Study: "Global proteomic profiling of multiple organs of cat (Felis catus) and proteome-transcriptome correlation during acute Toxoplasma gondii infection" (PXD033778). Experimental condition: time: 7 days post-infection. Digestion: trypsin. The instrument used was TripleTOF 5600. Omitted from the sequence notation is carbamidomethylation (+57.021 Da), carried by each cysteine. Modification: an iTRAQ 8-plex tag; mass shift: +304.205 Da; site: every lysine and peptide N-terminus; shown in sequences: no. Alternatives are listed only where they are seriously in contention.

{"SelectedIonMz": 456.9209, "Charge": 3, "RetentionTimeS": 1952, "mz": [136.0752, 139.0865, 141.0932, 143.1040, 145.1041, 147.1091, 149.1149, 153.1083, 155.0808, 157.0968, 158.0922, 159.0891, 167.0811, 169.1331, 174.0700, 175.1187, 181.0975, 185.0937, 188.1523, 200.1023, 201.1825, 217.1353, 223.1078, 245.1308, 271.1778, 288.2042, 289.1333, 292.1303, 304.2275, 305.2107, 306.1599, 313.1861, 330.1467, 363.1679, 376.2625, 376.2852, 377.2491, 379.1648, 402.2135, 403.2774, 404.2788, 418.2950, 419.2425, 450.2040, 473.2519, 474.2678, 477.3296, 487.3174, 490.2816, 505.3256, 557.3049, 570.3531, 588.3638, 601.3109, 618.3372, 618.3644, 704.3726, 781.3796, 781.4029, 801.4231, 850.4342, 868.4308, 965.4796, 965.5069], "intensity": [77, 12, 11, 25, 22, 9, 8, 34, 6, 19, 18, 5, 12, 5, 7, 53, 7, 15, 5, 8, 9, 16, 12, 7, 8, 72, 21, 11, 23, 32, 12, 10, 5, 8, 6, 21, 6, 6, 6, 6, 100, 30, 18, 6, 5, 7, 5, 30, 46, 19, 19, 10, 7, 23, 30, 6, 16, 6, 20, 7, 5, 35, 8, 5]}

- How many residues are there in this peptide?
  9 amino acid residues.

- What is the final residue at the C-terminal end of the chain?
  R, arginine.

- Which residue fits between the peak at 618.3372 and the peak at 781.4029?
  The gap equals 163.0657 and corresponds to tyrosine (Y), which has a residue mass of 163.0633.

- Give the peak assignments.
  * 175.1187 = y1
* 306.1599 = y2
* 419.2425 = y3
* 490.2816 = y4
* 618.3372 = y5
* 781.4029 = y6
* 868.4308 = y7
* 965.4796 = y8
* 404.2788 = b1
* 588.3638 = b3
* 158.0922 = y1-NH3
* 289.1333 = y2-NH3
* 402.2135 = y3-NH3
* 473.2519 = y4-NH3
* 601.3109 = y5-NH3
* 570.3531 = b3-H2O
* 376.2852 = a1
* 200.1023 = int. QA
* 217.1353 = int. LM-CO
* 245.1308 = int. LM
* 292.1303 = int. YQ
* 313.1861 = int. QAL
* 363.1679 = int. YQA
* 136.0752 = immonium Y
* 305.2107 = cleaved tag

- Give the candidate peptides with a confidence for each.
    VPSYQALMR	99%

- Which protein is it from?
  VWFA domain-containing protein (COL6A1, A0ABI8AFY4), residues 1005 to 1013.

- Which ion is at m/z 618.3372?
  Assignment for m/z 618.3372: y5, i.e. the last 5 residues (QALMR), charge 1+.